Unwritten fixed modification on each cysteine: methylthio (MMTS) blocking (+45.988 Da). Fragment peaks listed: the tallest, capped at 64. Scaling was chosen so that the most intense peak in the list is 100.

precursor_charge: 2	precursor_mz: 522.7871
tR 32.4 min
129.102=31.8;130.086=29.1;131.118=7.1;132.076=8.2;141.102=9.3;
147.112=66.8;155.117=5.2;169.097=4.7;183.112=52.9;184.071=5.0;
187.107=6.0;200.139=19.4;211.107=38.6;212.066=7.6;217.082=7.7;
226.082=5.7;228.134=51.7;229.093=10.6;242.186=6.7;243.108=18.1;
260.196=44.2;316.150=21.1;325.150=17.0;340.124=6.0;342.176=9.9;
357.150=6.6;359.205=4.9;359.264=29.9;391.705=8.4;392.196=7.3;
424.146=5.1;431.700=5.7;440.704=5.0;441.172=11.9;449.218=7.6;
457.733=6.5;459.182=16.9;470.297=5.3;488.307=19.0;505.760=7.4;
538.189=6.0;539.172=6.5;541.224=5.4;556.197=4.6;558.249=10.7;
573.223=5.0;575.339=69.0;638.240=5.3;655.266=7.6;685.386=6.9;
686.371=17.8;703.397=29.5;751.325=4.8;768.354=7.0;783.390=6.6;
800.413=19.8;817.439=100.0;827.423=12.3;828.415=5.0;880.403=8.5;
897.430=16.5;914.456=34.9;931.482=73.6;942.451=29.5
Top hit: LNNQSEVLK (high)
Modifications: none
Molecular formula: C44H77N13O16
Theoretical neutral mass: 1043.5611 Da
Cleavages seen: 8 of 8
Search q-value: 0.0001
Protein match: Uncharacterized protein (AXG93_2767s1050, A0A176VXI4)
Location: 330-338
Observed mass: 1043.560 Da
Order not fixed by the main ion series: none
Peak assignments: y_1-H2O (129.102); y_1-NH3 (130.086); y_1 (147.112); a_2 (200.139); b_2-NH3 (211.107); internal SE (217.082); b_2 (228.134); internal NN (229.093); y_2-H2O (242.186); internal NQ (243.108); y_2 (260.196); internal SEV (316.150); b_3-NH3 (325.150); b_3 (342.176); internal NNQ (357.150); y_3 (359.264); y_8-NH3 2+ (457.733); internal NQSE (459.182); y_4-H2O (470.297); y_4 (488.307); y_5 (575.339); y_6-H2O (685.386); y_6-NH3 (686.371); y_6 (703.397); b_7-NH3 (768.354); y_7-NH3 (800.413); y_7 (817.439); y_8-NH3 (914.456); y_8 (931.482)

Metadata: The material is from Marchantia polymorpha. The proteins underwent trypsin digestion. Setup: Orbitrap Exploris 480, HCD.